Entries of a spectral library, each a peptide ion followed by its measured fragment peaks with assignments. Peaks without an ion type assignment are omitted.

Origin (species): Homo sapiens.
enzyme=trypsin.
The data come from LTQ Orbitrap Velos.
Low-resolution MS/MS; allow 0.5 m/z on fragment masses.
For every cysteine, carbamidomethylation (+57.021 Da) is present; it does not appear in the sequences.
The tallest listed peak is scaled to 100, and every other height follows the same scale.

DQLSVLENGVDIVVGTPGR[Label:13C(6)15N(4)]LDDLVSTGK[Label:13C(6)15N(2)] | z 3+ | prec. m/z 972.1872
525.11: 14 [b5-H2O]
638.45: 20 [y12^2]
717.54: 21 [y14^2]
727.37: 10 [y7]
767.07: 22 [y15^2]
816.67: 14 [y16^2]
899.29: 24 [b8]
930.65: 34 [y18^2]
1008.81: 37 [y20^2]
1065.80: 77 [y21^2]
1121.42: 32 [y10]
1122.26: 15 [y10+i]
1130.32: 100 [y22^2]
1186.45: 76 [y23^2]
1236.46: 47 [y24^2]
1279.96: 78 [y25^2]
1335.98: 29 [y26^2]
1464.67: 7 [b14-NH3]
Certainty: 99%

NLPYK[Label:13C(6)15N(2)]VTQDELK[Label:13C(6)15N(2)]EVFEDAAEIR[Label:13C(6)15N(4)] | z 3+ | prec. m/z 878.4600
298.15: 4 [y2]
427.22: 2 [y3]
498.27: 2 [y4]
569.29: 9 [y5]
570.30: 3 [y5+i]
662.97: 6 [y11^2]
684.33: 9 [y6]
719.51: 7 [y12^2]
723.67: 11 [b12^2]
788.02: 10 [b13^2]
802.99: 100 [y20^3]
813.36: 10 [y7]
837.57: 10 [b14^2]
840.60: 10 [y21^3]
960.39: 24 [y8]
961.40: 13 [y8+i]
1005.61: 12 [y17^2]
1033.22: 9 [b17^2]
1059.47: 13 [y9]
1060.46: 8 [y9+i]
1067.57: 4 [b9]
1073.75: 8 [y18^2]
1155.16: 5 [y19^2]
1188.45: 11 [y10]
1189.47: 7 [y10+i]
1203.73: 62 [y20^2]
1309.57: 6 [b11]
1310.59: 5 [b11+i]
1324.59: 2 [y11]
1325.69: 1 [y11+i]
Certainty: 99%